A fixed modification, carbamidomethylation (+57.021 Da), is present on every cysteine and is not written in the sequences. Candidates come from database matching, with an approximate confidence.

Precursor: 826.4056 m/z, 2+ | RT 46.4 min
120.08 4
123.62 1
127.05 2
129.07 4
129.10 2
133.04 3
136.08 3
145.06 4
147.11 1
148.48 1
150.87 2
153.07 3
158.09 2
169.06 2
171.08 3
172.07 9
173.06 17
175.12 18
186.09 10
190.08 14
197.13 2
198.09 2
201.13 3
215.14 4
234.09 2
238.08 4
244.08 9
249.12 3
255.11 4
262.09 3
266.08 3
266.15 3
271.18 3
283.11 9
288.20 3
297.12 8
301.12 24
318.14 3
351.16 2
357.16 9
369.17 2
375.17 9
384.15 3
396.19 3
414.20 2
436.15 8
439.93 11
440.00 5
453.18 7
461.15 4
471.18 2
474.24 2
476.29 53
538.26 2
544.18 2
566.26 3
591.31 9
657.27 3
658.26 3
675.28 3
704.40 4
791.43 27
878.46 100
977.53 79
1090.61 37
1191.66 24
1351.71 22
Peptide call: DGQCTLVSSLDSTLR
Confidence in the match: 99%
Not ruled out: none
Formula: C66H114N20O27S; Precursor mass error: +5.1 ppm; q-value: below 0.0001; Source protein: WD repeat domain-containing protein 83 (WDR83, Q9BRX9); Location: 202-216; Taxon: Homo sapiens; Neutral mass: 1650.797 Da
Ion assignments: y8 878.46, y9 977.53, y4 476.29, y10 1090.61, y7 791.43, y11 1191.66, b3 301.12, y12 1351.71, y1 175.12, b2 173.06, int. GQ 186.09, int. CTL 375.17, int. CTL-H2O 357.16, int. CT-H2O 244.08, b3-H2O 283.11, y5 591.31, a2 145.06, y6 704.40, int. TL 215.14, b4 461.15, int. CT 262.09, y2-NH3 271.18, y2 288.20, C(cam) immonium 133.04, int. SL 201.13, b6 675.28, b6-H2O 657.27, b5-H2O 544.18, int. CTLV 474.24, int. CT-CO 234.09, y1-NH3 158.09, int. TL-H2O 197.13

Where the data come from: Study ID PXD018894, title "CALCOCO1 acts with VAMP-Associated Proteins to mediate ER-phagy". Organism: Homo sapiens. Recorded for this sample: strain: Flp-In T-REx HEK293; material: cell lysate; genotype: stable expression of EGFP-CALCOCO1; treatment: bait: EGFP-CALCOCO1; extract: GFP immunoprecipitate. Digested with trypsin. Spectra were recorded on Q Exactive using HCD fragmentation.